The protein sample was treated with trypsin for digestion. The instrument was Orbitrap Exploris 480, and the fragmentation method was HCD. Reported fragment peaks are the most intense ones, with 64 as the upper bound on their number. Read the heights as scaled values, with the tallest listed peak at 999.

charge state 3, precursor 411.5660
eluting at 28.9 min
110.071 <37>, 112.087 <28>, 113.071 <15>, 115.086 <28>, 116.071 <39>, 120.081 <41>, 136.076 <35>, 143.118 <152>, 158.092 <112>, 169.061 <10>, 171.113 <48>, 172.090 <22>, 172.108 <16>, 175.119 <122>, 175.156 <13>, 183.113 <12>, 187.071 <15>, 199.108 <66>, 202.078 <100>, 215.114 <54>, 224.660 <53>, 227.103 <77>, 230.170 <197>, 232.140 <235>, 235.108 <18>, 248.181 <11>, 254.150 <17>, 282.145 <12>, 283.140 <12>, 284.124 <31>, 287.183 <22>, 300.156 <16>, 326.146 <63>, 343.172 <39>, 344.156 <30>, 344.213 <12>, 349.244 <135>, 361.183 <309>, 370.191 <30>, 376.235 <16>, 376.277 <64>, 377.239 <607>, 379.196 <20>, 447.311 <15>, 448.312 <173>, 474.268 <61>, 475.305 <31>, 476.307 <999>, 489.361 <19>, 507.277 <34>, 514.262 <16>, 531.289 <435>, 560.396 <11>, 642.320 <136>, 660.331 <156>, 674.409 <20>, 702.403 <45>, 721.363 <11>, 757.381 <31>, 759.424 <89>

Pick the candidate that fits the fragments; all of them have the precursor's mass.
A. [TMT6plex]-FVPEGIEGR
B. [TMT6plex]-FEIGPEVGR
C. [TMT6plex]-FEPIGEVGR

It is A, [TMT6plex]-FVPEGIEGR.

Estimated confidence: 0.99
Matched peaks: 476.307 -> b2, 377.239 -> b1, 531.289 -> y5, 361.183 -> y3, 232.140 -> y2, 230.170 -> tag ion, 448.312 -> a2, 660.331 -> y6, 143.118 -> internal GI-28, 642.320 -> y6-18, 349.244 -> a1, 175.119 -> y1, 158.092 -> y1-17, 759.424 -> b5, 227.103 -> internal PE, 199.108 -> internal PE-28, 474.268 -> y4, 215.114 -> y2-17, 171.113 -> internal GI, 702.403 -> b4, 120.081 -> imm. F, 343.172 -> y3-18, 757.381 -> y7, 284.124 -> internal PEG, 370.191 -> y7-18^2, 344.156 -> y3-17, 112.087 -> imm. R-17, 172.090 -> y3-18^2, 674.409 -> a4, 379.196 -> y7^2, 514.262 -> y5-17, 300.156 -> internal EGI, 187.071 -> internal EG, 282.145 -> internal EGI-18, 169.061 -> internal EG-18